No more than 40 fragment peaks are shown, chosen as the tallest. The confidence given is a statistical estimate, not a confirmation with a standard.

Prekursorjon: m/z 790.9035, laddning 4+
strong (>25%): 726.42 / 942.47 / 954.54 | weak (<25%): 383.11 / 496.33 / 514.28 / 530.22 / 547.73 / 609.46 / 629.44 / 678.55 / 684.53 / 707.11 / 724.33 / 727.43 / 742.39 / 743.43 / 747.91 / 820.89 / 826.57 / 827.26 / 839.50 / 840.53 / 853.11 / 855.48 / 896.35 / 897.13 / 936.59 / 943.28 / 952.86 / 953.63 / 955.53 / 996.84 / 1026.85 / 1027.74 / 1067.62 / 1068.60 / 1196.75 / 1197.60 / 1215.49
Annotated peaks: 742.39 y(6)+; 547.73 y(9)++; 678.55 y(11)++; 853.11 y(14)++; 896.35 y(15)++; 952.86 y(16)++; 1026.85 y(17)++; 826.57 y(21)+++; 684.53 b(6)+; 724.33 y(6)-H2O+; 743.43 y(6)+ isotope
Candidates:
  LLSQNQPSQIFLSM[Oxidation]SDNFRPVQPLNN[Deamidated]R (unlikely, 35%)
  LLSQNQPSQIFLSM[Oxidation]SDNFRPVQPLN[Deamidated]NR (unlikely, 30%)
  LLSQNQPSQIFLSM[Oxidation]SDNFRPVQ[Deamidated]PLNNR (unlikely, 15%)
Neutral mass: 3159.585 Da

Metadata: The study covers Mus musculus and Rattus norvegicus. The sample: material: brain membrane fraction; treatment: affinity purification with anti-NRX1-3; method: Orbitrap Elite, CID top10. Enzymatic digestion was performed using trypsin. The experiment used CID for fragmentation. Fragment tolerance: 0.5 m/z.